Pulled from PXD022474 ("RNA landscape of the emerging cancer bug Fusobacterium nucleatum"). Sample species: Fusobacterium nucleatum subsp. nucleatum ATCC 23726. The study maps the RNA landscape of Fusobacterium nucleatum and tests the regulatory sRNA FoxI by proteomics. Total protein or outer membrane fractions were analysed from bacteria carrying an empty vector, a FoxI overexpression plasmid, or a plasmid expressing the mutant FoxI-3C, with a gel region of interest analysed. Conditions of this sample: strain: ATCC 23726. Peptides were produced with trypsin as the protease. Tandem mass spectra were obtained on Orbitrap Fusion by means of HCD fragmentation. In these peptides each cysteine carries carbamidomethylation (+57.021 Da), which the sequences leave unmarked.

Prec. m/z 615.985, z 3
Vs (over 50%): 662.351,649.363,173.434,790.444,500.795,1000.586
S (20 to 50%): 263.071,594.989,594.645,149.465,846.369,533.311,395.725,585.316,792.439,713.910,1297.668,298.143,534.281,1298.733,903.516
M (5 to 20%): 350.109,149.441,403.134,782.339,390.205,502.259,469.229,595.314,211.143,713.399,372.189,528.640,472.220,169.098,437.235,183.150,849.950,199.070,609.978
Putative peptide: M(+15.99)DSAKPAEPLKETERK
Confidence: confident
Alternatives: none
Modifications: oxidation on M1; Monoisotopic mass: 1844.9302 Da; Share of listed intensity explained: 60%; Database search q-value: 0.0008
Fragment annotation: {"533.311": "y4", "662.351": "y5 +E", "790.444": "y6 +K", "395.725": "y6(2+)", "903.516": "y7 +L", "1000.586": "y8 +P", "500.795": "y8(2+)", "649.363": "y11(2+) +PAE", "713.399": "y12(2+) +K", "792.439": "y14(2+) +SA", "849.950": "y15(2+) +D", "263.071": "b2 +M(+15.99)D", "846.369": "b8", "472.220": "b9(2+) +P", "403.134": "b4-H2O", "609.978": "precursor-H2O(3+)", "169.098": "internal PA", "183.150": "internal PL-CO", "211.143": "internal PL", "298.143": "internal PAE"}